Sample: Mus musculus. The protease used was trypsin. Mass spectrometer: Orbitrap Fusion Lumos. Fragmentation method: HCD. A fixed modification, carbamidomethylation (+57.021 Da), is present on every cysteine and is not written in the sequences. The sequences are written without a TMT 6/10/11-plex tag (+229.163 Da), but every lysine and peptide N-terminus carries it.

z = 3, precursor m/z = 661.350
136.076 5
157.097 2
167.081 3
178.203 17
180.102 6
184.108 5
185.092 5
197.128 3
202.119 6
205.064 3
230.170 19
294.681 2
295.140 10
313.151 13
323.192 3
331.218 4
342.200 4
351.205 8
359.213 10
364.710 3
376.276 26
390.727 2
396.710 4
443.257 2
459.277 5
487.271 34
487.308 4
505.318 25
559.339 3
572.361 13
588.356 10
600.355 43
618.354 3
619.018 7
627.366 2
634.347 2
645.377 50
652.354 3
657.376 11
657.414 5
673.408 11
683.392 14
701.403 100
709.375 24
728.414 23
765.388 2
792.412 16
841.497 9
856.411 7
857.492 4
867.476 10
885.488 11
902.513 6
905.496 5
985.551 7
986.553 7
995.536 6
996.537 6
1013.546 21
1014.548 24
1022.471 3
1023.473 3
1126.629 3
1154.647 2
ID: EQLTPSQLM[+15.9949]GM[+15.9949]EK [99%]
Mods: oxidation on M9 and oxidation on M11
Chemical formula: C78[13C]8H146N18[15N]2O28S2
Bond coverage: 11 of 12
Protein: Transcription factor A, mitochondrial (Tfam, P40630)
Species: Mus musculus
Precursor neutral mass: 1981.028 Da
Order taken from the database: P5-S6
Marked peaks: 157.097 is PS-28 internal; 167.081 is PS-18 internal; 185.092 is PS internal; 205.064 is M[+15.9949]G internal; 230.170 is intact tag; 295.140 is PSQ-18 internal; 313.151 is PSQ internal; 331.218 is a1; 359.213 is b1; 376.276 is y1; 459.277 is a2; 487.271 is b2; 487.308 is y2-18; 505.318 is y2; 572.361 is a3; 588.356 is y3-64; 600.355 is b3; 634.347 is y3-18; 645.377 is y4-64; 652.354 is y3; 673.408 is a4; 683.392 is b4-18; 701.403 is b4; 709.375 is y4; 792.412 is y5-64; 856.411 is y5; 857.492 is a6; 867.476 is b6-18; 885.488 is b6; 905.496 is y6-64; 985.551 is a7; 986.553 is a7+i; 995.536 is b7-18; 996.537 is b7-18+i; 1013.546 is b7; 1014.548 is b7+i; 1126.629 is b8